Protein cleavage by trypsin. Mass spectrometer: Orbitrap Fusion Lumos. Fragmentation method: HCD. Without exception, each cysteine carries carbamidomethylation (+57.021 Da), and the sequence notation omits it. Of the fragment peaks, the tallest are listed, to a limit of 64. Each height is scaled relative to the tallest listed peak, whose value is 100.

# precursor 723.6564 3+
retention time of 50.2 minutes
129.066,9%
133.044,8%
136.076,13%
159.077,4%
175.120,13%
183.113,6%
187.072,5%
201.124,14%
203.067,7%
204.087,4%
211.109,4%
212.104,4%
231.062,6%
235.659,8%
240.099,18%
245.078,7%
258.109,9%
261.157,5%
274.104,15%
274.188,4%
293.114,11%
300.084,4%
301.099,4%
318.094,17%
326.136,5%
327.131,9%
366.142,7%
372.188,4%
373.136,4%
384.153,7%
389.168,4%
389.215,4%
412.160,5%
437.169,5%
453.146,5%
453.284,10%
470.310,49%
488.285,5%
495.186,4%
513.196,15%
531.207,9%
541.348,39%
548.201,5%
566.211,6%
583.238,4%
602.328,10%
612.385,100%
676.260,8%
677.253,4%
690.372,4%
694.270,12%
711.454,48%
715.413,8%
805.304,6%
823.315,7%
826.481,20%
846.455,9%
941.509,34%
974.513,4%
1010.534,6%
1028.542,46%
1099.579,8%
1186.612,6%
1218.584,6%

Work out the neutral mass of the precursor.
Mass (neutral) 2167.947 Da, computed as (m/z − 1.00728) × 3.

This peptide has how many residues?
Number of residues: 20.

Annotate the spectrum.
immonium C(cam) (133.044), immonium Y (136.076), internal SA (159.077), y(1) (175.120), internal GE (187.072), internal SN[+0.9840] (203.067), internal N[+0.9840]D (231.062), y(4)^2 (235.659), b(2)-H2O (240.099), b(2) (258.109), internal SGE (274.104), y(2) (274.188), internal EY (293.114), internal SN[+0.9840]D-H2O (300.084), internal SN[+0.9840]D (318.094), b(3)-H2O (327.131), b(4)-H2O (384.153), internal SGEY (437.169), internal YEC (453.146), y(4)-NH3 (453.284), y(4) (470.310), b(5)-H2O (513.196), b(5) (531.207), y(5) (541.348), y(6) (612.385), b(6)-H2O (676.260), b(6) (694.270), y(7) (711.454), b(7)-H2O (805.304), b(7) (823.315), y(8) (826.481), y(9) (941.509), y(10)-H2O (1010.534), y(10) (1028.542), y(11) (1099.579), y(12) (1186.612)

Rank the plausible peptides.
EQSGEYECSASN[+0.9840]DVAAPVVR (secure)

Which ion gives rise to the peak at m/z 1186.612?
You are looking at y(12) at m/z 1186.612, which corresponds to the last 12 residues (SASNDVAAPVVR), charge 1+.